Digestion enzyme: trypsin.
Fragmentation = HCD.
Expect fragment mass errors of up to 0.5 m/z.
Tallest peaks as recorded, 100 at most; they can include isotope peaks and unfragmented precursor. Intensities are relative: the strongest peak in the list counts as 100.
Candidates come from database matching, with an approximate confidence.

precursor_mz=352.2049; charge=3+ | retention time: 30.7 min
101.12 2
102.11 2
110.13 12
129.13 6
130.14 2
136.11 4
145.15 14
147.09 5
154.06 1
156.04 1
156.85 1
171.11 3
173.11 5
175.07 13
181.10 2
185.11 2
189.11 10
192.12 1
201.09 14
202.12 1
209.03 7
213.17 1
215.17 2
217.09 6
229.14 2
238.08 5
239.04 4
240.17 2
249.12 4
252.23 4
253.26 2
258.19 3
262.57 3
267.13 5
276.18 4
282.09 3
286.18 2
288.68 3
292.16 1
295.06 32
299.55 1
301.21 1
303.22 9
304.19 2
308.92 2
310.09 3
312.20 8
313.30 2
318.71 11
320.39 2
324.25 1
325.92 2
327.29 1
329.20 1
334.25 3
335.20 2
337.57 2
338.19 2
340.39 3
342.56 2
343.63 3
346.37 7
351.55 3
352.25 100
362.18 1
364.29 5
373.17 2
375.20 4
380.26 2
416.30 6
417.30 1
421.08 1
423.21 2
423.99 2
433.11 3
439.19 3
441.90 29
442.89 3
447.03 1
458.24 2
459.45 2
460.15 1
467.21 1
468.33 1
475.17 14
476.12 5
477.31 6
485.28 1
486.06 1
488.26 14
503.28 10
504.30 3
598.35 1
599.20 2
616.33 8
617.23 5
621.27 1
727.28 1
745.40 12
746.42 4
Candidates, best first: {"TAHEISLKR": "high, 99%"}
Elemental formula: C45H79N15O14
Theoretical neutral mass: 1053.5931 Da
Bond coverage: 8 of 8
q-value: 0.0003
Measured neutral mass: 1053.593 Da
Explained peaks: 295.06 is y7^3, 441.90 is y7^2, 145.15 is a2, 175.07 is y1, 110.13 is imm. H, 745.40 is y6, 318.71 is y8^3, 503.28 is y4, 303.22 is y2, 616.33 is y5, 346.37 is prec-H2O^3, 416.30 is y3, 477.31 is y8^2, 173.11 is b2, 746.42 is y6+i, 252.23 is y4^2, 439.19 is b4, 282.09 is a3, 310.09 is b3, 504.30 is y4+i, 373.17 is y6^2, 286.18 is y2-NH3, 621.27 is b6-H2O, 417.30 is y3+i